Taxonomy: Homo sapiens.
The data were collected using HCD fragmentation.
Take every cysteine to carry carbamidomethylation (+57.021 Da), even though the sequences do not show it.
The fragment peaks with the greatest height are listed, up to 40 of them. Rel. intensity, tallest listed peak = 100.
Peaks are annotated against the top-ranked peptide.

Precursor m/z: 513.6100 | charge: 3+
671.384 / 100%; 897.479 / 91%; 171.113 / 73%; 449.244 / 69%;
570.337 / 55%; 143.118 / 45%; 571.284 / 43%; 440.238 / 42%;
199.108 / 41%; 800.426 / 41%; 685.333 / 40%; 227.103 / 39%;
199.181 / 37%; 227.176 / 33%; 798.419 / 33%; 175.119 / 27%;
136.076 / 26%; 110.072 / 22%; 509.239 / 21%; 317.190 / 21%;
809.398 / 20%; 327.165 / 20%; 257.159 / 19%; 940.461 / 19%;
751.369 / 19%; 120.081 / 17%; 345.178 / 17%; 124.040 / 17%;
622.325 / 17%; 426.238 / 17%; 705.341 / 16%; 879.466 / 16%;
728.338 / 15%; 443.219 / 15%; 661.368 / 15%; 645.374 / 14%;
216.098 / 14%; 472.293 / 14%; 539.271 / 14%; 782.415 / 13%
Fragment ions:
- 143.118: a2
- 171.113: b2
- 175.119: y1
- 199.108: int PT
- 227.103: int PE
- 257.159: y4(2+)
- 345.178: int AVSS
- 426.238: b5-H2O
- 440.238: y8-H2O(2+)
- 449.244: y8(2+)
- 570.337: y5
- 671.384: y6
- 782.415: y7-H2O
- 800.426: y7
- 879.466: y8-H2O
- 897.479: y8
ID: VAVSSPTPETGPLQR - 0.99
Calculated monoisotopic mass: 1537.8100 Da | Precursor error: -1.2 ppm | Explained intensity: 58% | Backbone bonds with an ion: 7 of 14 | From protein: Condensin-2 complex subunit D3 (NCAPD3, P42695) | Neutral mass: 1537.808 Da